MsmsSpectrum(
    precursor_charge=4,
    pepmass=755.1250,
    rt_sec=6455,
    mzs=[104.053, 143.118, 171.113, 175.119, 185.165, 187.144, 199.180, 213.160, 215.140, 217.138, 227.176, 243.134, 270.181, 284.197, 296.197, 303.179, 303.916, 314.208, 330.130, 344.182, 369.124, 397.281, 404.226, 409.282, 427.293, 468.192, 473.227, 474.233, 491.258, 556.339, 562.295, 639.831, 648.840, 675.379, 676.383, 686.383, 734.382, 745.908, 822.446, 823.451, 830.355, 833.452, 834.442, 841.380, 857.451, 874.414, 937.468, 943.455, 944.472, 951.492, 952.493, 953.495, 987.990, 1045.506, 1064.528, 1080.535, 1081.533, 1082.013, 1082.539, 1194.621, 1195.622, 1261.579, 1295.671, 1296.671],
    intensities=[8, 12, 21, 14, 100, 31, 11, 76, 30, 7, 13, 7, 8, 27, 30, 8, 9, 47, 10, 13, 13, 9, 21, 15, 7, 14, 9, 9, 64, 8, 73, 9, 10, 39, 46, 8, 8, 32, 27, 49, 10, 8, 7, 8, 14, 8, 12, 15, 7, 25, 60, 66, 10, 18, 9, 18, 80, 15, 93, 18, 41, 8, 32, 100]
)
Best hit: VAILVDDMADTC[Carbamidomethyl]GTIC[Carbamidomethyl]HAADKLLSAGATK, probability 90%
Elemental formula: C126H213N35O44S3
Share of listed intensity explained: 10%
Bond coverage: 8 of 28
From protein: Ribose-phosphate pyrophosphokinase 2 (Prps2, Q9CS42)
Position in protein: 215-243
Organism: Mus musculus
Order taken from the database: V1-A2, D6-M8, C12-K29
Identified fragments: {"104.05": "imm. M", "143.12": "a(2)", "171.11": "b(2)", "284.20": "b(3)", "397.28": "b(4)", "841.38": "y(24)^3+", "857.45": "b(8)", "874.41": "y(25)^3+", "937.47": "y(18)^2+", "987.99": "y(19)^2+", "1045.51": "y(20)^2+", "1261.58": "y(24)^2+"}
Probably co-isolated: LVTLEEFLASTQR/2 at m/z 753.92, with y(1) 175.12, b(2) 213.16, y(2) 303.18, b(3) 314.21, y(3) 404.23, b(4) 427.29, y(4) 491.26, b(5) 556.34, y(5) 562.30, y(6) 675.38, y(7) 822.45, y(8) 951.49, y(9) 1080.54

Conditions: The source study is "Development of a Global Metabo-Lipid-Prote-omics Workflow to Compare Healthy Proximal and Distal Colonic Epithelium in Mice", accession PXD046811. organism=Mus musculus. Recorded for this sample: genotype: wild type; health: healthy. Protease: trypsin. Instrument: Q Exactive HF-X; fragmentation: HCD.